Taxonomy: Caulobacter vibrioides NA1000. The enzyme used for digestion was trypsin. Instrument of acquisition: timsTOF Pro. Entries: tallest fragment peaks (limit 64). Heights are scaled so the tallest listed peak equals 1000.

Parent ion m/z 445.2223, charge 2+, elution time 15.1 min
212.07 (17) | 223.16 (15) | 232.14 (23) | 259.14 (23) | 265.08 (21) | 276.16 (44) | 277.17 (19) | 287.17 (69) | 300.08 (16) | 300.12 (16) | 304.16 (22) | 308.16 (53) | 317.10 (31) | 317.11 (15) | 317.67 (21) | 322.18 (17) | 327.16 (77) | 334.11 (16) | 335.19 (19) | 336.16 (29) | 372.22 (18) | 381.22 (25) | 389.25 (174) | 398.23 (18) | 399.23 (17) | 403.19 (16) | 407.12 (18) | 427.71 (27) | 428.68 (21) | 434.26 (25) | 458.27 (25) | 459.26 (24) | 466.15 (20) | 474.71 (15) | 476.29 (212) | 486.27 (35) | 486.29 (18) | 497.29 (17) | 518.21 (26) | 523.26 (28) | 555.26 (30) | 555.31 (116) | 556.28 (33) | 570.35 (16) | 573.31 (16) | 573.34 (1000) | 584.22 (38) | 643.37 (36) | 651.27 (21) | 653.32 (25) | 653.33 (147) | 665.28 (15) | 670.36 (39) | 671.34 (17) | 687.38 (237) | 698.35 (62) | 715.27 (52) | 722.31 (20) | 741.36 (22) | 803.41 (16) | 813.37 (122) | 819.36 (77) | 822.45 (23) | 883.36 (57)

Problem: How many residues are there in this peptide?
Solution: The peptide is 8 residues long.

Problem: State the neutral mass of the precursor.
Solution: Evaluating 2 × (m/z − 1.00728) gives 888.430 Da.

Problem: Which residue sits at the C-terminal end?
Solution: Arginine, symbol R.

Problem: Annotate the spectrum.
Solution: 276.16 y2 +TR, 389.25 y3 +I, 476.29 y4 +S, 573.34 y5 +P, 287.17 y5++, 687.38 y6 +N, 317.11 b3 +SDN, 259.14 y2-NH3, 372.22 y3-NH3, 458.27 y4-H2O, 459.26 y4-NH3, 670.36 y6-NH3, 335.19 y6-H2O++, 300.08 b3-NH3, 399.23 internal PSIT

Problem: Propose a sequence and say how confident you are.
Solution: SDNPSITR - very strong

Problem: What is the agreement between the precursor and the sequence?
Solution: Calc. m/z 445.2223, error -0.1 ppm.

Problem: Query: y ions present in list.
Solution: y2, y3, y4, y5 and y6.